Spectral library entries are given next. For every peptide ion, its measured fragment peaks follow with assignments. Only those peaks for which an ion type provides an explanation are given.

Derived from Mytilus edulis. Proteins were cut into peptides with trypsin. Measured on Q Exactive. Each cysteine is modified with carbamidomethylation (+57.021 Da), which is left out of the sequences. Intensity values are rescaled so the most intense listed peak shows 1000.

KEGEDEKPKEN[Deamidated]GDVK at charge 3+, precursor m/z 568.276
129.102 : 1000 (y1-H2O)
130.086 : 196 (y1-NH3)
147.113 : 399 (y1)
226.155 : 139 (int. KP)
228.170 : 58 (y2-H2O)
240.134 : 260 (b2-H2O)
245.077 : 87 (int. ED)
246.181 : 741 (y2)
258.145 : 54 (b2)
302.098 : 56 (int. GED)
418.228 : 121 (y4)
431.141 : 67 (int. EGED)
444.224 : 113 (y8++)
470.225 : 67 (int. DEKP)
533.257 : 102 (y5)
559.235 : 158 (b5)
562.600 : 73 (parent-NH3+++)
562.937 : 94 (parent-NH3+++ isotope)
642.273 : 285 (int. PKEN[Deamidated]GD)
662.299 : 164 (y6)
688.282 : 108 (b6)
720.811 : 75 (b13-NH3++)
723.340 : 143 (y13++)
723.843 : 153 (y13++ isotope)
729.324 : 232 (b13++)
778.859 : 129 (b14++)
787.862 : 141 (y14++)
790.390 : 91 (y7)
816.372 : 153 (b7)
869.436 : 59 (y8-H2O)
887.447 : 397 (y8)
Confidence: confident

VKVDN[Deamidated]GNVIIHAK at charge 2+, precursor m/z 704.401
110.071 : 159 (imm(H))
129.102 : 1000 (y1-H2O)
130.086 : 98 (y1-NH3)
147.113 : 118 (y1)
218.149 : 67 (y2)
228.170 : 169 (b2)
327.237 : 120 (b3)
355.207 : 199 (y3)
442.266 : 34 (b4)
468.292 : 138 (y4)
581.380 : 39 (y5)
851.520 : 115 (y8)
966.537 : 144 (y9)
1053.583 : 71 (b10)
1081.564 : 146 (y10)
1180.629 : 254 (y11)
Confidence: probable